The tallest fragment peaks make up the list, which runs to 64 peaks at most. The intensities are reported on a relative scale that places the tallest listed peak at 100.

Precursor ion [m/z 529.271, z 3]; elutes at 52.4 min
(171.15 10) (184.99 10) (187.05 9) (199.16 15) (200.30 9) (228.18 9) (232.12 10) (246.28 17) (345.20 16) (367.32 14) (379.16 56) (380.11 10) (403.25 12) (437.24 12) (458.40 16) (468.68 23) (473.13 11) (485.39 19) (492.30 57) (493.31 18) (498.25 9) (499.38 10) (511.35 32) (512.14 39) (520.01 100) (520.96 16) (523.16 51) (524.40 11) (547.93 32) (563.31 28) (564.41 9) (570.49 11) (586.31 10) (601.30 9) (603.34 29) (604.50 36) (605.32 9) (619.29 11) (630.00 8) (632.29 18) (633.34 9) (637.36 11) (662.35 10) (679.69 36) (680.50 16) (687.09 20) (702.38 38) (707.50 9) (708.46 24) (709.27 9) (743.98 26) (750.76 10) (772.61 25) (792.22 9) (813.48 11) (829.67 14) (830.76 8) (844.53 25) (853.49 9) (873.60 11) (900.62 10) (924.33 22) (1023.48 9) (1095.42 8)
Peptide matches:
#1 VADSDHGIEVALFGR - 99%
Modified residues: none
Theoretical neutral mass: 1584.7896 Da
Bonds covered: 7 of 14
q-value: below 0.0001
Protein: CRISPR-associated protein CasC (L860_05625, A0A9X5LUL6)
Position in protein: 154-168
Organism: Cutibacterium granulosum
Precursor neutral mass: 1584.791 Da
Order taken from the database: D3-E9, G14-R15
What each peak is:
- b2+, 171.15
- y2+, 232.12
- y3+, 379.16
- y3+ M+1, 380.11
- y4+, 492.30
- y4+ M+1, 493.31
- b10++, 512.14
- precursor-H2O+++, 523.16
- b11++, 547.93
- y5+, 563.31
- y5+ M+1, 564.41
- b12++, 604.50
- y6+, 662.35
- y13++, 708.46
- y14++, 743.98
- b9+, 924.33
- b10+, 1023.48

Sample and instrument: In terms of species, the sample is from Cutibacterium granulosum DSM 20700. Digestion of the proteins employed trypsin. Spectra were recorded on Orbitrap Fusion Lumos using CID fragmentation. Low-resolution MS/MS; allow 0.5 m/z on fragment masses.